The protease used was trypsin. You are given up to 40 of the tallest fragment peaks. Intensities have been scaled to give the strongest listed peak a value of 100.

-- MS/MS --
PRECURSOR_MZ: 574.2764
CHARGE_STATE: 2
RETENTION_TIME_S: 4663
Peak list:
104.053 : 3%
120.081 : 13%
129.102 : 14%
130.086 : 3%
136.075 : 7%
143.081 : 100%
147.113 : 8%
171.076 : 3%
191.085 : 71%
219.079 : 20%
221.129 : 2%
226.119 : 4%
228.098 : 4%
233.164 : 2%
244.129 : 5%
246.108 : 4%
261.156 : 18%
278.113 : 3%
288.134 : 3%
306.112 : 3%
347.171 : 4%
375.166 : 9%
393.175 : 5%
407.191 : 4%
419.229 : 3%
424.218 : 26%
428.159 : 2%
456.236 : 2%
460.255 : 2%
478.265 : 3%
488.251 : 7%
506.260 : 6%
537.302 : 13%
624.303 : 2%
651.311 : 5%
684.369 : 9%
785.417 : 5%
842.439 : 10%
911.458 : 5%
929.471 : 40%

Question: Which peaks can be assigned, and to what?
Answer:
* 147.113 = y1
* 261.156 = y2
* 424.218 = y3
* 537.302 = y4
* 684.369 = y5
* 785.417 = y6
* 842.439 = y7
* 929.471 = y8
* 219.079 = b2
* 306.112 = b3
* 129.102 = y1-H2O
* 130.086 = y1-NH3
* 244.129 = y2-NH3
* 407.191 = y3-NH3
* 911.458 = y8-H2O
* 456.236 = y8-H2O^2
* 191.085 = a2
* 278.113 = a3
* 228.098 = int. SGT-H2O
* 246.108 = int. SGT
* 393.175 = int. SGTF
* 419.229 = int. GTFL
* 104.053 = immonium M
* 120.081 = immonium F
* 136.075 = immonium Y

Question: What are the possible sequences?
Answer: SMSGTFLYNK
Est. probability: 99%
Alternatives: none in contention